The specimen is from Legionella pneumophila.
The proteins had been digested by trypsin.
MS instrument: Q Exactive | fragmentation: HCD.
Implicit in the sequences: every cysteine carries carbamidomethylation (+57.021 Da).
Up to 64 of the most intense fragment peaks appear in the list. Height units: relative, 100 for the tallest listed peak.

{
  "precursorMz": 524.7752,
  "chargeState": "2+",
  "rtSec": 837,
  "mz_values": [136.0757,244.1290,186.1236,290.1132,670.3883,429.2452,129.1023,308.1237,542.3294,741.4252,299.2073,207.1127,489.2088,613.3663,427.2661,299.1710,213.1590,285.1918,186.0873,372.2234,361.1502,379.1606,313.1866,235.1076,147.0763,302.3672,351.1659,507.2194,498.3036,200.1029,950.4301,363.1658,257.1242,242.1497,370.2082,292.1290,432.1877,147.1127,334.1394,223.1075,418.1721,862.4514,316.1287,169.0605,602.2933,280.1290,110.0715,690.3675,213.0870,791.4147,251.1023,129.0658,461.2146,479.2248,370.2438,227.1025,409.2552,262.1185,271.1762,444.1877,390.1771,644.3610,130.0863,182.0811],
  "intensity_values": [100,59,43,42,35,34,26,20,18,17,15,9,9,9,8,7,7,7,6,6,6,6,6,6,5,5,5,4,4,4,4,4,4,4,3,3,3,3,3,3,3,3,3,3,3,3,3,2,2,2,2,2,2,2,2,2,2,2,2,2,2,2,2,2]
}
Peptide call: GSYAGAIGKPQ, confident, 99%
Chemical formula: C46H73N13O15
Monoisotopic mass: 1047.5349 Da
Precursor mass error: +0.9 ppm
Explained intensity: 81%
Cleavages seen: 8 of 10
Order not shown by the fragments: G1-Y3
Labelled peaks:
136.0757	immonium Y
244.1290	y2
186.1236	internal-GK
290.1132	b3-H2O
670.3883	y7
429.2452	y4
308.1237	b3
542.3294	y5
741.4252	y8
299.2073	internal-IGK
207.1127	internal-YA-CO
489.2088	b6-H2O
613.3663	y6
299.1710	internal-GAIG
372.2234	y3
361.1502	b4-H2O
379.1606	b4
313.1866	internal-AGAI
235.1076	internal-YA
147.0763	y1
351.1659	a4
507.2194	b6
200.1029	internal-AGA
363.1658	internal-YAGA
242.1497	internal-GAI
292.1290	internal-YAG
223.1075	internal-SY-CO
418.1721	b5-H2O
602.2933	b7-H2O
280.1290	a3
251.1023	internal-SY
129.0658	y1-H2O
479.2248	a6
370.2438	internal-AIGK
227.1025	y2-NH3